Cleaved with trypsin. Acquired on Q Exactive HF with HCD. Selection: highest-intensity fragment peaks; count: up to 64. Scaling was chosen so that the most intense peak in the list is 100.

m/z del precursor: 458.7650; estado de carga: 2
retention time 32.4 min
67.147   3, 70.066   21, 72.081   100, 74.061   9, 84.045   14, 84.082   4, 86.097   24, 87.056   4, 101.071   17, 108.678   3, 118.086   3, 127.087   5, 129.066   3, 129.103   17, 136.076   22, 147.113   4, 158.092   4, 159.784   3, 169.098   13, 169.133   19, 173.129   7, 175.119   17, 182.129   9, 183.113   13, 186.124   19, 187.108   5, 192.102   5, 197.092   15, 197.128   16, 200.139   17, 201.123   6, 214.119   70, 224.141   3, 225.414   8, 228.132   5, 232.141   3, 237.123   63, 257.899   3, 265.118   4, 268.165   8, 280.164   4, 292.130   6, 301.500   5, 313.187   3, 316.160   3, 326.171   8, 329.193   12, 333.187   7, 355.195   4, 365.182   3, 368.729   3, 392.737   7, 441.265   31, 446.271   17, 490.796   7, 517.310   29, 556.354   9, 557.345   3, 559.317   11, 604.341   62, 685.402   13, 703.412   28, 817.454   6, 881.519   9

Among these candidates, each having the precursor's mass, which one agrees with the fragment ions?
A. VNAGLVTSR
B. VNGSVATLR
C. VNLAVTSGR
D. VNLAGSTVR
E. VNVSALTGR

E; VNVSALTGR.

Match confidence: confident
Fragment annotation: 72.08 -> imm. V, 74.06 -> imm. T, 86.10 -> imm. L/I, 87.06 -> imm. N, 158.09 -> y1-NH3, 169.10 -> internal VS-H2O, 175.12 -> y1, 186.12 -> a2, 187.11 -> internal VS, 197.09 -> b2-NH3, 214.12 -> b2, 232.14 -> y2, 313.19 -> b3, 316.16 -> y3-NH3, 333.19 -> y3, 446.27 -> y4, 517.31 -> y5, 604.34 -> y6, 685.40 -> y7-H2O, 703.41 -> y7, 817.45 -> y8